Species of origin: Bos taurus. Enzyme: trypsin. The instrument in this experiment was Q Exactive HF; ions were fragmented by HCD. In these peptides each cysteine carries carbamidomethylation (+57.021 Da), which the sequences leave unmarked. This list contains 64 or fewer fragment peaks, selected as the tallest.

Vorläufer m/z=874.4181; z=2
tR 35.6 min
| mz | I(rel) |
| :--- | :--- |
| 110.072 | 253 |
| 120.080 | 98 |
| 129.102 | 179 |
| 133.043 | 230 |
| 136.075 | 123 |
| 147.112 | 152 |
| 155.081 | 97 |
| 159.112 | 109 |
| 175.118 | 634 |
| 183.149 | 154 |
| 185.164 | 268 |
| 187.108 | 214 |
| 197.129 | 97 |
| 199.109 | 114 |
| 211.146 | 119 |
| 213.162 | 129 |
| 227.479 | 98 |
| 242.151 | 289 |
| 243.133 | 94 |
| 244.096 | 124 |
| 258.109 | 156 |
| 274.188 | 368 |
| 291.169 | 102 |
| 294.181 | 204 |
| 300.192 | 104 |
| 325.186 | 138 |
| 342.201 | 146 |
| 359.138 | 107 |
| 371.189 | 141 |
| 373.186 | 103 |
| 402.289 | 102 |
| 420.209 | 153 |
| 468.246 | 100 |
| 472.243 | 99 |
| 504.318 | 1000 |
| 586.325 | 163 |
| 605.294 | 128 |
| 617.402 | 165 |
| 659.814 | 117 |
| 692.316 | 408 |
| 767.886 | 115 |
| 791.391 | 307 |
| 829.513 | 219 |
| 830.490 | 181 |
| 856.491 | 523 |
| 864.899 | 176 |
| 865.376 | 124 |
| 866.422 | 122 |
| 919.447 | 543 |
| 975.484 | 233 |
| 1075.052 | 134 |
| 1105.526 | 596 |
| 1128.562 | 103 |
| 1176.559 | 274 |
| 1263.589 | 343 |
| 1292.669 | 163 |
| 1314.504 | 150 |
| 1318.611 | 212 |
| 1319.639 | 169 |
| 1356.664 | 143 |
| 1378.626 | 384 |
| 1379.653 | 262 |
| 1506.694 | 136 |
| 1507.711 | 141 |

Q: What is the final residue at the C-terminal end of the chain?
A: That is arginine (R).

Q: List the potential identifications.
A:
- GALQDSAWQVSSEDVR (prob. 0.99)

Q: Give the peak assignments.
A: 175.12 is y1; 242.15 is b3; 274.19 is y2; 605.29 is y5; 692.32 is y6; 791.39 is y7; 919.45 is y8; 1105.53 is y9; 1176.56 is y10; 1263.59 is y11; 1378.63 is y12; 1506.69 is y13

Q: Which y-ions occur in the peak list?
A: y1, y2, y5, y6, y7, y8, y9, y10, y11, y12 and y13.

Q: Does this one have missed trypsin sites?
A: Missed sites: 0.

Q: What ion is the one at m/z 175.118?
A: That's y1 at m/z 175.118, in other words the last residue (R), charge 1+.

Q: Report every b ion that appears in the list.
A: b3.